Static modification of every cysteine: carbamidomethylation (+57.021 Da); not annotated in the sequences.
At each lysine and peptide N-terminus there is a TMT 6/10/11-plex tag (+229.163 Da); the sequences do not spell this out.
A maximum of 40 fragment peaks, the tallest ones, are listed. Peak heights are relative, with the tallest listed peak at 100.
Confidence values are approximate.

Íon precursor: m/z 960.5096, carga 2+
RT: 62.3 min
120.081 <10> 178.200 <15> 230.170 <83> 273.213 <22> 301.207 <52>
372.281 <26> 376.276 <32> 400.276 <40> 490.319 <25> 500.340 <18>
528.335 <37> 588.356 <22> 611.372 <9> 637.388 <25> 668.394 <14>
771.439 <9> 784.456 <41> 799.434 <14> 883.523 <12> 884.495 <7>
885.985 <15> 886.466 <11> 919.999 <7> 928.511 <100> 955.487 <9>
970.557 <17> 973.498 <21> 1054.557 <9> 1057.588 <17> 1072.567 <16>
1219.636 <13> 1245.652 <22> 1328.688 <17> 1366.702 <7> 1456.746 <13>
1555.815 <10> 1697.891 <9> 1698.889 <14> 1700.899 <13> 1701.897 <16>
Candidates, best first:
#1 AVQM[Oxidation]GMSSVFFNK (good)
#2 AVQMGM[Oxidation]SSVFFNK (speculative)
Same sequence; the site is what is uncertain.
Calculated monoisotopic mass: 1919.0051 Da; Precursor mass error: -0.2 ppm; Intensity explained: 83%; Bonds covered: 11 of 12; Source protein: Cytosolic 10-formyltetrahydrofolate dehydrogenase (Aldh1l1, Q8R0Y6); Location: 691-703; Organism: Mus musculus; Precursor neutral mass: 1919.005 Da; Residues the ladder does not order: G5-M6
Fragment assignments, taking the likeliest candidate: 928.511 is prec-64(2+); 230.170 is cleaved tag; 301.207 is b1; 784.456 is y4; 400.276 is b2; 528.335 is b3; 376.276 is y1; 372.281 is a2; 637.388 is y3; 490.319 is y2; 1245.652 is y9; 273.213 is a1; 973.498 is b8-64; 500.340 is a3; 1328.688 is y10-64; 1057.588 is y7; 970.557 is y6; 1072.567 is b9-64; 668.394 is b5-64; 799.434 is b6-64; 1456.746 is y11-64; 1219.636 is b10-64; 883.523 is y5; 886.466 is b7-64; 1555.815 is y12-64; 120.081 is immonium F; 611.372 is b4-64; 1366.702 is b11-64

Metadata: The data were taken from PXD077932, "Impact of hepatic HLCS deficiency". Sample organism: Mus musculus. Sample details: run type: fraction series; material: liver; genotype: Hlcs floxed; time: 24 h fasted; tmt mix: eGFP-injected control and iCre-injected Hlcs liver knockout; fraction: 12. The sample was digested using trypsin. Instrument and fragmentation method: Orbitrap Fusion Lumos, HCD.